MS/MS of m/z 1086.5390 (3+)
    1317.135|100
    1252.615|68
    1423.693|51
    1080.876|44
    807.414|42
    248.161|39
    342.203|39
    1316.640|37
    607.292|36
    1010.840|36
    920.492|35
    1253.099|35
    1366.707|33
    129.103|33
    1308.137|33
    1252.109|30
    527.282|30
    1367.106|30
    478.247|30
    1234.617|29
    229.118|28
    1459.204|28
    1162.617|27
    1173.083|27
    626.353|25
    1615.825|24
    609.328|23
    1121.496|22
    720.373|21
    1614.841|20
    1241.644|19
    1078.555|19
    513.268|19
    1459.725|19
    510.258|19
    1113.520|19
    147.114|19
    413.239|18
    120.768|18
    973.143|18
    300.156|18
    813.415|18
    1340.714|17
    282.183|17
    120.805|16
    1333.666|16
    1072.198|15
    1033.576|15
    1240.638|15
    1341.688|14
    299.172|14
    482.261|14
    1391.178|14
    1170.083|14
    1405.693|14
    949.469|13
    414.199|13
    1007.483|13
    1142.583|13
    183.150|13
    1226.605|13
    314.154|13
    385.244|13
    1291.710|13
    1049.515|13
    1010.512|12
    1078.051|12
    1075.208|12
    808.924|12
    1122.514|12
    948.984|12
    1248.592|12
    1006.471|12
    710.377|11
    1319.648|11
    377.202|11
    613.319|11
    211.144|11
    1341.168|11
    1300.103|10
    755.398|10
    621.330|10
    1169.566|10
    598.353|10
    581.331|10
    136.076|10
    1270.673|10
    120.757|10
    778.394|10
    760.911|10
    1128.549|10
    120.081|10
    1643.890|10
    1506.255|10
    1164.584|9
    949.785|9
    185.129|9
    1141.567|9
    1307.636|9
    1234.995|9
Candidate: LDIANVEGTPSEIFNDTEKELLSIETETK + a sodium ion in place of a proton (+21.982 Da) (site open) [strong, 90%]
Protein: A-type ATP synthase subunit I (atpI, Q6LYF2)
Neutral mass: 3256.595 Da
Ions assigned: 120.081: imm. F, 129.103: y(1)-H2O, 147.114: y(1), 185.129: internal IA, 229.118: b(2), 248.161: y(2), 299.172: internal IAN, 300.156: internal DIA, 342.203: b(3), 377.202: y(3), 385.244: a(4), 413.239: b(4), 414.199: internal DIAN, 478.247: y(4), 510.258: b(5)-NH3, 527.282: b(5), 598.353: a(6), 607.292: y(5), 609.328: b(6)-NH3, 626.353: b(6), 710.377: y(12)(2+), 720.373: y(6), 755.398: b(7), 760.911: y(13)(2+), 807.414: y(7), 920.492: y(8), 948.984: y(16)(2+), 1010.512: b(10), 1033.576: y(9), 1080.876: precursor-NH3(3+), 1162.617: y(10), 1169.566: b(21)(2+), 1173.083: y(20)(2+), 1248.592: b(12), 1252.109: y(22)(2+), 1252.615: y(22)(2+)+i, 1307.636: y(23)-H2O(2+), 1308.137: y(23)-NH3(2+), 1316.640: y(23)(2+), 1317.135: b(24)-H2O(2+), 1506.255: y(27)-H2O(2+)

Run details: The study covers Nitratidesulfovibrio vulgaris str. Hildenborough and Methanococcus maripaludis S2. Sample details: treatment: monoculture; material: whole cells; medium: CCMA medium, anaerobic, 37 °C; time: stationary phase. Digestion: trypsin. The measurements used Orbitrap Exploris 480 as the mass spectrometer and HCD for fragmentation.